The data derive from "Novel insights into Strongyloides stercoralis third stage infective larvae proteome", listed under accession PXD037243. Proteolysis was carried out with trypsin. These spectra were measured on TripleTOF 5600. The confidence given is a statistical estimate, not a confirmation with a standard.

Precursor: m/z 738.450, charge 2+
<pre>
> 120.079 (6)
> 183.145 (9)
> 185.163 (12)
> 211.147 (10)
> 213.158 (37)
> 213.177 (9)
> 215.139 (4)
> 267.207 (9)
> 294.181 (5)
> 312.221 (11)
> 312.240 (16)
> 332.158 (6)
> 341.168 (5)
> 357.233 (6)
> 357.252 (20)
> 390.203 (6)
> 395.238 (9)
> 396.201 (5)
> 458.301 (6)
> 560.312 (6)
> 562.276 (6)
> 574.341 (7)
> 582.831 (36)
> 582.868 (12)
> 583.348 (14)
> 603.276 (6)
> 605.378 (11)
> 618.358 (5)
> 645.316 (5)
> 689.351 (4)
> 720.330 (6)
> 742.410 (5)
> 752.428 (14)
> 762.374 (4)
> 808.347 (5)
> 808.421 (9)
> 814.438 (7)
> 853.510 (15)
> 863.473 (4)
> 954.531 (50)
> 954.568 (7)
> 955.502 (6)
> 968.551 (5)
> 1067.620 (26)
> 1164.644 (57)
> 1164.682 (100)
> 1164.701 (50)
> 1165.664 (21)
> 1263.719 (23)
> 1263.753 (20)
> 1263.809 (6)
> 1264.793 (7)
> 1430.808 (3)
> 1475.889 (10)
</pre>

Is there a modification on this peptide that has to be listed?
No modification to report.

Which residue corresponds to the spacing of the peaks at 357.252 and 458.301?
A residue mass of 101.048, that of threonine (T), matches the observed gap of 101.049.

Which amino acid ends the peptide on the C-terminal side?
Lysine, written K.

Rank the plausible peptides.
1) LVVPITTFFTPLK 99%

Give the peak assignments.
120.079 immonium F; 185.163 a2; 213.158 b2; 215.139 internal IT; 357.252 y3; 458.301 y4; 560.312 internal PITTF; 582.831 y10++; 752.428 y6; 853.510 b8-H2O; 954.531 y8; 1067.620 y9; 1164.682 y10; 1263.719 y11; 1475.889 precursor

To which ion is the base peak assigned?
That peak, m/z 1164.682, is y10: the last 10 residues (PITTFFTPLK), charge 1+.

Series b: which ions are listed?
b2.